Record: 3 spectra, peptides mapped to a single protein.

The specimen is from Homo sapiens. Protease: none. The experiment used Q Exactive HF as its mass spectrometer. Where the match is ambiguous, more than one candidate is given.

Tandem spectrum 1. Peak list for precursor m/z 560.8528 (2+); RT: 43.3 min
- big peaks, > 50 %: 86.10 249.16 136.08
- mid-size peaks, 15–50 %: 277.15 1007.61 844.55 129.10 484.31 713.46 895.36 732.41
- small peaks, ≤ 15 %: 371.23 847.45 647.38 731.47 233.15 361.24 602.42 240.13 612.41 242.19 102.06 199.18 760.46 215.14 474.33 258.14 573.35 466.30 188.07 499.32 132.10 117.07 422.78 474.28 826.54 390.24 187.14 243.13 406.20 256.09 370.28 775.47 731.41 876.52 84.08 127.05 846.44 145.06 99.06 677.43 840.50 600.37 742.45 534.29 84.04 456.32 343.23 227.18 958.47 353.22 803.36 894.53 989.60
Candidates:
* IYLEKLKTI: very strong
What each peak is: {"132.10": "y1", "233.15": "y2", "361.24": "y3", "474.33": "y4", "602.42": "y5", "844.55": "y7", "422.78": "y7²⁺", "1007.61": "y8", "277.15": "b2", "390.24": "b3", "647.38": "b5", "760.46": "b6", "989.60": "b8", "215.14": "y2-H2O", "343.23": "y3-H2O", "456.32": "y4-H2O", "713.46": "y6-H2O", "826.54": "y7-H2O", "742.45": "b6-H2O", "249.16": "a2", "240.13": "int EK-H2O", "242.19": "int KL", "243.13": "int LE", "258.14": "int EK", "353.22": "int LEK-H2O", "370.28": "int KLK", "371.23": "int LEK", "406.20": "int YLE", "484.31": "int LEKL", "499.32": "int EKLK", "534.29": "int YLEK", "84.04": "Imm-E-H2O", "84.08": "Imm-K-NH3", "86.10": "Imm-L/I", "102.06": "Imm-E", "136.08": "Imm-Y"}

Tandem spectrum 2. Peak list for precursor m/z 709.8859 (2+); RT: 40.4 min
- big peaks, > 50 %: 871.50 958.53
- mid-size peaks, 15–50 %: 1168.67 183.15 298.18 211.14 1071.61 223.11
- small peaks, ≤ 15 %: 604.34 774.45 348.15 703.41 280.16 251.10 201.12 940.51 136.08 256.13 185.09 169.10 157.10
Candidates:
* SYPISPAVSRTQL: very strong
What each peak is: {"604.34": "y5", "703.41": "y6", "774.45": "y7", "871.50": "y8", "958.53": "y9", "1071.61": "y10", "1168.67": "y11", "251.10": "b2", "348.15": "b3", "940.51": "y9-H2O", "223.11": "a2", "157.10": "int SP-CO", "169.10": "int PA", "183.15": "int PI-CO", "185.09": "int SP", "201.12": "int IS", "211.14": "int PI", "256.13": "int SPA", "280.16": "int PIS-H2O", "298.18": "int PIS", "136.08": "Imm-Y"}

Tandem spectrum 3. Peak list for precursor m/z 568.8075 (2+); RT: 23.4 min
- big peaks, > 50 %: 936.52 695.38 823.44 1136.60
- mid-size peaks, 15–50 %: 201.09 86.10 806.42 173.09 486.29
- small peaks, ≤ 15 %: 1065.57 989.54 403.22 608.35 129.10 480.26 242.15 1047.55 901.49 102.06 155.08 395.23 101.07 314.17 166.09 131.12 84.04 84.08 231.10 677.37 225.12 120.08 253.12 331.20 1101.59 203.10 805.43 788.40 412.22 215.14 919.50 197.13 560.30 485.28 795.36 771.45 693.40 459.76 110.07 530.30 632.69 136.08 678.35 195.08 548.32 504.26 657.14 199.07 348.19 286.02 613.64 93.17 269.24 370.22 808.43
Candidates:
* AELQSKRASF: very strong
What each peak is: {"166.09": "y1", "253.12": "y2", "480.26": "y4", "608.35": "y5", "695.38": "y6", "348.19": "y6²⁺", "823.44": "y7", "412.22": "y7²⁺", "936.52": "y8", "1065.57": "y9", "201.09": "b2", "314.17": "b3", "677.37": "y6-H2O", "678.35": "y6-NH3", "805.43": "y7-H2O", "806.42": "y7-NH3", "403.22": "y7-H2O²⁺", "919.50": "y8-NH3", "459.76": "y8-H2O²⁺", "1047.55": "y9-H2O", "173.09": "a2", "1136.60": "p", "242.15": "int LQ", "84.04": "Imm-E-H2O", "84.08": "Imm-K-NH3", "86.10": "Imm-L/I", "101.07": "Imm-Q", "102.06": "Imm-E", "120.08": "Imm-F"}

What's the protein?
Plectin (PLEC, Q15149).